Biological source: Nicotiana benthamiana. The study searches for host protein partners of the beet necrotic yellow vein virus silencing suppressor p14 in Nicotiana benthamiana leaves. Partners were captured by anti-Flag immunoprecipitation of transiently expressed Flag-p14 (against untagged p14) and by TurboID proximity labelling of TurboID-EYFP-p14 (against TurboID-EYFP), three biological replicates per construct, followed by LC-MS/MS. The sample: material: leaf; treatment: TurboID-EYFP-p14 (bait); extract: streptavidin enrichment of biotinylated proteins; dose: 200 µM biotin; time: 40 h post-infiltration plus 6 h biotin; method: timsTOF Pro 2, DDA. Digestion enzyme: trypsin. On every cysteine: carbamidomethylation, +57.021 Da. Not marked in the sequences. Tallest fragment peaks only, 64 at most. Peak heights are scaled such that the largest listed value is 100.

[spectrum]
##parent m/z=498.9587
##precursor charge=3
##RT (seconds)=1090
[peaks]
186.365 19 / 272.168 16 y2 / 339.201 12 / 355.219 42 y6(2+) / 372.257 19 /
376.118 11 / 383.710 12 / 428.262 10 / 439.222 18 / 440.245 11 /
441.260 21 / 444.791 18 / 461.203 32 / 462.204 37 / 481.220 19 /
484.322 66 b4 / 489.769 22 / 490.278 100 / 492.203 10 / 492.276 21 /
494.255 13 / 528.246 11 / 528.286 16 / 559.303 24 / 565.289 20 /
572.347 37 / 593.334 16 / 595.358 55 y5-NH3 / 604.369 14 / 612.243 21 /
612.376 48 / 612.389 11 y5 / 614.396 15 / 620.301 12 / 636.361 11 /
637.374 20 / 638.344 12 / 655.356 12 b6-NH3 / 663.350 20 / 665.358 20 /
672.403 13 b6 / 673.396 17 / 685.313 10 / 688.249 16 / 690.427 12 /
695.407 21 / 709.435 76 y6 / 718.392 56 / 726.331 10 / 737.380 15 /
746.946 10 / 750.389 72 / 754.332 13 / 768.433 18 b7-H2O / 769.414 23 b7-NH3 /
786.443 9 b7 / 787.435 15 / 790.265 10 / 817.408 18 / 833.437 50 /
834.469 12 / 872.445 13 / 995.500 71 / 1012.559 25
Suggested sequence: LKELSTNPQLVPR, probability 0.90
Mods: none | Molecular formula: C66H115N19O20 | Theoretical neutral mass: 1493.8566 Da | Precursor mass error: -1.5 ppm | Cleavages seen: 5 of 12 | Precursor neutral mass: 1493.854 Da | Stretches of unproven order: L1-L4, S5-T6, Q9-V11, P12-R13